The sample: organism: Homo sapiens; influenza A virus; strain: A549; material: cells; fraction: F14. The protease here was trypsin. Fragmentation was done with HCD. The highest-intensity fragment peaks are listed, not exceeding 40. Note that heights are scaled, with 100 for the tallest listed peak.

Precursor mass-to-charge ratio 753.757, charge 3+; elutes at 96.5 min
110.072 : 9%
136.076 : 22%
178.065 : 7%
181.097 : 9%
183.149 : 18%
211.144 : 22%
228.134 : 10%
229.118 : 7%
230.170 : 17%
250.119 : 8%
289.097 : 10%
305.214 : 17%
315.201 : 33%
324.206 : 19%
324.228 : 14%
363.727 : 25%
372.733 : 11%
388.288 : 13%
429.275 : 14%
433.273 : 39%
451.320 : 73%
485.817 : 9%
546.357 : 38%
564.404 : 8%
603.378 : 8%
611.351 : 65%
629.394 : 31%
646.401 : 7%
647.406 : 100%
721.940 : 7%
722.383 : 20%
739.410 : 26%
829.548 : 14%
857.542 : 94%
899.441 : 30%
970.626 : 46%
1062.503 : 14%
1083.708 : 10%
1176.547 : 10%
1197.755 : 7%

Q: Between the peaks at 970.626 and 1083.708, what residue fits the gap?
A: The observed gap, 113.082, agrees with the residue mass of leucine or isoleucine (L/I), 113.084.

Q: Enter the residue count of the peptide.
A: Number of residues: 13.

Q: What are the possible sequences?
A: [+304.2071]-QITPLLLNYC[+57.0215]QC[+57.0215]K[+304.2071]
ID confidence: 0.99
Also possible: -

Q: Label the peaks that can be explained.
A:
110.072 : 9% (?)
136.076 : 22% (Y immonium)
178.065 : 7% (?)
181.097 : 9% (?)
183.149 : 18% (internal PL-28)
211.144 : 22% (internal PL)
228.134 : 10% (internal LN)
229.118 : 7% (?)
230.170 : 17% (?)
250.119 : 8% (?)
289.097 : 10% (internal C[+57.0215]Q)
305.214 : 17% (whole tag)
315.201 : 33% (?)
324.206 : 19% (?)
324.228 : 14% (internal PLL)
363.727 : 25% (?)
372.733 : 11% (?)
388.288 : 13% (?)
429.275 : 14% (?)
433.273 : 39% (b1)
451.320 : 73% (y1)
485.817 : 9% (?)
546.357 : 38% (b2)
564.404 : 8% (?)
603.378 : 8% (?)
611.351 : 65% (y2)
629.394 : 31% (b3-18)
646.401 : 7% (?)
647.406 : 100% (b3)
721.940 : 7% (?)
722.383 : 20% (y3-17)
739.410 : 26% (y3)
829.548 : 14% (a5)
857.542 : 94% (b5)
899.441 : 30% (y4)
970.626 : 46% (b6)
1062.503 : 14% (y5)
1083.708 : 10% (b7)
1176.547 : 10% (y6)
1197.755 : 7% (b8)